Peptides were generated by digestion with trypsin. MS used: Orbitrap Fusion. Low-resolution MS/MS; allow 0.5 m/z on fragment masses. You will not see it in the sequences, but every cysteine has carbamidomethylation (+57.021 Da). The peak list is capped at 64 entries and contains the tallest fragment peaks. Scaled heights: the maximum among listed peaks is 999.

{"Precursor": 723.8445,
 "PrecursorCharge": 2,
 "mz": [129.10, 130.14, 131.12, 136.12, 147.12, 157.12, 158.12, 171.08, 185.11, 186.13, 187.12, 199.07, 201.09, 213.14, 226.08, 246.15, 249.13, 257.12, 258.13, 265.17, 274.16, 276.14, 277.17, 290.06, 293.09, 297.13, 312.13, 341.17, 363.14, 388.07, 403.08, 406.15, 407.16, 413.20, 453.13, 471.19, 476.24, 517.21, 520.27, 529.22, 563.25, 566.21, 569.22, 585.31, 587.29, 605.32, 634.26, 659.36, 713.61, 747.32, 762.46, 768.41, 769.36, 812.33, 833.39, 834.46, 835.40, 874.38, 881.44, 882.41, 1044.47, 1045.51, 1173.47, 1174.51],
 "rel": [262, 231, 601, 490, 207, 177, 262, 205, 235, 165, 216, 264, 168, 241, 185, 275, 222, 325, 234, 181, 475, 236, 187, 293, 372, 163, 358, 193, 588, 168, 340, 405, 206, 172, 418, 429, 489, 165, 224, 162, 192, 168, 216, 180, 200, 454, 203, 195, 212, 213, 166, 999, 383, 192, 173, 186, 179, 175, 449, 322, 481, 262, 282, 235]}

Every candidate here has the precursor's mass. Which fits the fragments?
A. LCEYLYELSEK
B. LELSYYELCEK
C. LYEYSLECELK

Answer A: LCEYLYELSEK. Series b and y, matched ions: 13 for A, 3 for B and 6 for C.

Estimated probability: 99%
Fragment annotation: 147.12: y1; 276.14: y2; 363.14: y3; 476.24: y4; 605.32: y5; 768.41: y6; 881.44: y7; 1044.47: y8; 1173.47: y9; 274.16: b2; 403.08: b3; 566.21: b4; 129.10: y1-H2O; 246.15: a2; 587.29: y5-H2O or y9++; 136.12: imm(Y); 769.36: y6 isotope; 882.41: y7 isotope; 1045.51: y8 isotope; 1174.51: y9 isotope